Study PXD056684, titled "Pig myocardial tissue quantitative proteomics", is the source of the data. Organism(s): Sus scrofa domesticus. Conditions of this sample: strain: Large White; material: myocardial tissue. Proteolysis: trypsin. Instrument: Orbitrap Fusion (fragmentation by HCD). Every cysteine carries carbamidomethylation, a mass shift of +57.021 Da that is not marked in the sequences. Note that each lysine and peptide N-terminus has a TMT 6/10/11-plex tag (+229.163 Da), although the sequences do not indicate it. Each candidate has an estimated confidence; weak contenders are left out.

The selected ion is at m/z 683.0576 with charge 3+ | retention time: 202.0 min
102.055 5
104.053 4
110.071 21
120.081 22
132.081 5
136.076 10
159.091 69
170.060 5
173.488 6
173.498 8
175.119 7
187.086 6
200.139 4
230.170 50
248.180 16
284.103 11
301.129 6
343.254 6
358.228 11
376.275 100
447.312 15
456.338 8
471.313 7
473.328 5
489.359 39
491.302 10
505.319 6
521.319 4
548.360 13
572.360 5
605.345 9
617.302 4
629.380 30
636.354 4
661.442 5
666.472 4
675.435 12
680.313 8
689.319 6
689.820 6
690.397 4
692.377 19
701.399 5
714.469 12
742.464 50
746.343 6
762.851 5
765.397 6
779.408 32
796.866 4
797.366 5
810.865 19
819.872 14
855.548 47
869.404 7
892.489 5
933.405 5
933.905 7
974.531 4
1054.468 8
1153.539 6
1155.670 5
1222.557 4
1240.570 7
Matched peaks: y1 at 376.275, y2 at 491.302, y3 at 605.345, y4 at 692.377, y5 at 779.408, y6 at 892.489, b1 at 358.228, b2 at 471.313, b3 at 572.360, b4 at 629.380, b5 at 742.464, b6 at 855.548, b8 at 1155.670, a5 at 714.469, internal-WN at 301.129, W immonium at 159.091, whole tag at 230.170
Best match: QITGLLWNLSSNDK
Est. probability: 99%
Molecular formula: C86[13C]8H153N21[15N]2O27; Precursor mass error: -0.3 ppm; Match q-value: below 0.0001; Precursor neutral mass: 2046.151 Da; Residues whose order the peaks leave open: W7-N8
Another precursor seems to contribute: TASFECEVSHFNVPSMWLK (4+), giving y2 at 489.359, b4 at 636.354, y3 at 675.435, b5 at 765.397, b7 at 1054.468, b8 at 1153.539, b9 at 1240.570